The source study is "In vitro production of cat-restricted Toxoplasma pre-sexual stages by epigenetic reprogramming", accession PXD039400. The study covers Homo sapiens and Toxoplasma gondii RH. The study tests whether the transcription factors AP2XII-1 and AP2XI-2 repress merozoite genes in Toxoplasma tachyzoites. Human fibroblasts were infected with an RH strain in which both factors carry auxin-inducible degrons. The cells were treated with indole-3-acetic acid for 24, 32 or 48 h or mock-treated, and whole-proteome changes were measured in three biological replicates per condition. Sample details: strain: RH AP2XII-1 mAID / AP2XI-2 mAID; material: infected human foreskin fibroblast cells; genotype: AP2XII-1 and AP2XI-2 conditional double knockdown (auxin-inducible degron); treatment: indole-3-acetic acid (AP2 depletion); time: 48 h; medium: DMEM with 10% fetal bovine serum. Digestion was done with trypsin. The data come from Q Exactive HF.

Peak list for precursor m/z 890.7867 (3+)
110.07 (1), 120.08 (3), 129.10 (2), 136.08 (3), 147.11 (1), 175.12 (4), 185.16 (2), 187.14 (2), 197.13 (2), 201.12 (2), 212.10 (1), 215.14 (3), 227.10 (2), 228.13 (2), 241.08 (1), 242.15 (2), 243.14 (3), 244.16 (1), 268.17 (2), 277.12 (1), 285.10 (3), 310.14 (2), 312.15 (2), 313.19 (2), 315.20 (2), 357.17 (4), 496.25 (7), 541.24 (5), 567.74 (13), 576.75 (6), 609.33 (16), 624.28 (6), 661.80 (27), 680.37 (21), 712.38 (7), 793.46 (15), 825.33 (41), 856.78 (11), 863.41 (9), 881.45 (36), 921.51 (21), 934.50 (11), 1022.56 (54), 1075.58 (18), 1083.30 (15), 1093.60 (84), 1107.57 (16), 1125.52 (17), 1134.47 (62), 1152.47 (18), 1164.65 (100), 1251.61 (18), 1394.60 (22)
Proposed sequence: M[Oxidation]HPWAADPETIGALAATQLAIFSSR
Reliability: 99%
Calculated mass: 2669.3272 Da | Intensity explained: 73% | Bonds covered: 13 of 24 | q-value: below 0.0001 | Species: Toxoplasma gondii
Peak labels:
110.07 1 imm. H
120.08 3 imm. F
129.10 2 none
136.08 3 none
147.11 1 none
175.12 4 y1
185.16 2 none
187.14 2 internal TI-CO
197.13 2 internal TI-H2O
201.12 2 none
212.10 1 none
215.14 3 internal TI
227.10 2 internal PE
228.13 2 none
241.08 1 none
242.15 2 internal QL
243.14 3 none
244.16 1 none
268.17 2 none
277.12 1 none
285.10 3 b2
310.14 2 none
312.15 2 none
313.19 2 internal QLA
315.20 2 none
357.17 4 none
496.25 7 y4
541.24 5 internal PWAAD
567.74 13 b10-H2O^2
576.75 6 b10^2
609.33 16 y5
624.28 6 b11-H2O^2
661.80 27 b12^2
680.37 21 y6
712.38 7 none
793.46 15 y7
825.33 41 b7
856.78 11 none
863.41 9 none
881.45 36 none
921.51 21 y8
934.50 11 none
1022.56 54 y9
1075.58 18 y10-H2O
1083.30 15 none
1093.60 84 y10
1107.57 16 none
1125.52 17 none
1134.47 62 b10-H2O
1152.47 18 b10
1164.65 100 y11
1251.61 18 none
1394.60 22 none